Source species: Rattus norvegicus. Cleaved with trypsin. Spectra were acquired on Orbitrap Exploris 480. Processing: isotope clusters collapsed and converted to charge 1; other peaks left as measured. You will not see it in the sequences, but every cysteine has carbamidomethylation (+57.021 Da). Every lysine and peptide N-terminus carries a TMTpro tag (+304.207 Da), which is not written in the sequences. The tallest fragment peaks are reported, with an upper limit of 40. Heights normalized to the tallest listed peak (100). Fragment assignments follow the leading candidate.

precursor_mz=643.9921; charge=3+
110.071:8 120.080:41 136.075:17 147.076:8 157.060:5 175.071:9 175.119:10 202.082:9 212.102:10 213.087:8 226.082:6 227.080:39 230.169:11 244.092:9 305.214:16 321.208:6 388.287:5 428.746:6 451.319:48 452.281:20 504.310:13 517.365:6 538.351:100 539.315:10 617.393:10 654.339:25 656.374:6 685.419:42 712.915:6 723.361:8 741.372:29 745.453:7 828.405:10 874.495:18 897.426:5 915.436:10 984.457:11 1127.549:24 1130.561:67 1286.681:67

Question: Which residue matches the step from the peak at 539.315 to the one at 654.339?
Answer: The residue matching the gap of 115.024 is asparagine (N) with deamidation, residue mass 115.027.

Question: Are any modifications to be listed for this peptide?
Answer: Yes. Modification(s): deamidation on N3.

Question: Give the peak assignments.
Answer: 451.319 y1 +K, 538.351 y2 +S, 685.419 y3 +F, 452.281 b1 +F, 539.315 b2 +S, 654.339 b3 +N(deam), 741.372 b4 +S, 828.405 b5 +S, 915.436 b6 +S, 723.361 b4-H2O, 897.426 b6-H2O, 984.457 b7-H2O, 147.076 internal SS-CO, 157.060 internal SS-H2O, 175.071 internal SS, 202.082 internal SN, 226.082 internal NE-H2O, 244.092 internal NE, 120.080 immonium F, 305.214 intact tag

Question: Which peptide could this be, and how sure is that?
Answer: FSN(deam)SSSSNEFSK
Posterior probability: 0.99

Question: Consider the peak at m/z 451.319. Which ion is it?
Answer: The peak at m/z 451.319 is y1: the last residue (K), charge 1+.

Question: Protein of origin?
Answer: Filaggrin-2 (FLG2, Q5D862, Homo sapiens), residues 404 to 415.

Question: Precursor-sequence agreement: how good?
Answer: Since the calculated m/z is 643.9944, the error works out to -3.5 ppm.